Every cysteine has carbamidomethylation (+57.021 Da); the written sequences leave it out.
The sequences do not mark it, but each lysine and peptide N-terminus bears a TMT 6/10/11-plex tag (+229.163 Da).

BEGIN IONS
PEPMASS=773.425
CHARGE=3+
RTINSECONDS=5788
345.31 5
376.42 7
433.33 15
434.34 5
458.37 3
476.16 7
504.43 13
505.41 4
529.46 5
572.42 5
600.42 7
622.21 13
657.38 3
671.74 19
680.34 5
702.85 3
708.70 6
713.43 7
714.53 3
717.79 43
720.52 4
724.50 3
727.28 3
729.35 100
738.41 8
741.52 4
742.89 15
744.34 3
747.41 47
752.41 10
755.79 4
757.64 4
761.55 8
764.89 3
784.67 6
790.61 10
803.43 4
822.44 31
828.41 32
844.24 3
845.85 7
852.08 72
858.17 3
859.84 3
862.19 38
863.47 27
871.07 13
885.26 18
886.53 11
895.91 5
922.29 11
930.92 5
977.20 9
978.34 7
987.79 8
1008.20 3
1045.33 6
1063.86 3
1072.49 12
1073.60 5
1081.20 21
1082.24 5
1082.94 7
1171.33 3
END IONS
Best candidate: DLAALGDKVN[Deamidated]SLGETAER (good, 95%)
Modified residues: deamidation on N10 | Elemental formula: C93[13C]8H170N24[15N]2O35 | Bonds covered: 9 of 17 | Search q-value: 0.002 | Observed mass: 2317.253 Da | Stretches of unproven order: D1-L2, G6-D7, S11-E14, T15-E17
Fragment matches:
m/z 476.16: y4+
m/z 862.19: y8+
m/z 977.20: y9+
m/z 717.79: y11++
m/z 803.43: y13++
m/z 859.84: y14++
m/z 930.92: y16++
m/z 713.43: b5+
m/z 885.26: b7+
m/z 622.21: b8++
m/z 671.74: b9++
m/z 729.35: b10++
m/z 1072.49: b17++
m/z 844.24: y8-H2O+
m/z 886.53: y15-H2O++
m/z 752.41: b6-H2O+
m/z 714.53: b5+ isotope
m/z 978.34: y9+ isotope

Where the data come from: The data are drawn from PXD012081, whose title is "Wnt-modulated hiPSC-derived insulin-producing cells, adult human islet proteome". The sample material stems from Homo sapiens. The sample: run type: fraction series; material: hiPSC-derived pancreatic endocrine cells and adult pancreatic islets (mixed in TMT pool); extract: basic pH reversed-phase peptide fraction. The sample was digested using trypsin. The spectra come from Orbitrap Fusion, and fragmentation was by CID. Fragment tolerance: 0.5 m/z.